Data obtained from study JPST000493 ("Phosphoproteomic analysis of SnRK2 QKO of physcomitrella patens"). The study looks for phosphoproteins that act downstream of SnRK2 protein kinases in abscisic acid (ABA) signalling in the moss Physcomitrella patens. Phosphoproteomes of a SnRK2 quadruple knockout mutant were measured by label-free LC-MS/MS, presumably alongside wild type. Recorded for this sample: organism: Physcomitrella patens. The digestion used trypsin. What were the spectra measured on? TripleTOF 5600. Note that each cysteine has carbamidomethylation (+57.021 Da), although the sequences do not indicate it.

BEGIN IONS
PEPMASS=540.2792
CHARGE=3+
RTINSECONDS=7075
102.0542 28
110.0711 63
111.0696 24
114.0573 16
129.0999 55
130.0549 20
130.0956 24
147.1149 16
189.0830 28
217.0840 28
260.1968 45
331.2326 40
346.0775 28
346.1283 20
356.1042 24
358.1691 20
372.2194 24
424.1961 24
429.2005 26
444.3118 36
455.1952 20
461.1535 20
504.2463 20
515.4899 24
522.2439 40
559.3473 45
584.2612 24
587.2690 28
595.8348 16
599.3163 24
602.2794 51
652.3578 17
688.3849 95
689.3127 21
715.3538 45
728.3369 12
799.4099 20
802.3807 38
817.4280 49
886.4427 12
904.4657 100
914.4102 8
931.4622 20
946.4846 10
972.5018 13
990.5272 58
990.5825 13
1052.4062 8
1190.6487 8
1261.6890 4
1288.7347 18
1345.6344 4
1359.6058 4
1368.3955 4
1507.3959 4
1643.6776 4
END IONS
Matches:
1. KKDDDLSEEDLALK: 99%
PTMs: none
Theoretical neutral mass: 1617.8097 Da
Mass error: +3.7 ppm
Explained intensity: 50%
Bond coverage: 11 of 13
Measured neutral mass: 1617.816 Da
Residues the ladder does not order: none
Matched peaks:
147.1149: y1
260.1968: y2
331.2326: y3
444.3118: y4
559.3473: y5
688.3849: y6
817.4280: y7
904.4657: y8
129.0999: b2^2
372.2194: b3
602.2794: b5
715.3538: b6
802.3807: b7
1359.6058: b12
799.4099: y7-18
886.4427: y8-18
584.2612: b5-18
914.4102: b8-17
728.3369: b13-17^2
102.0542: imm(E)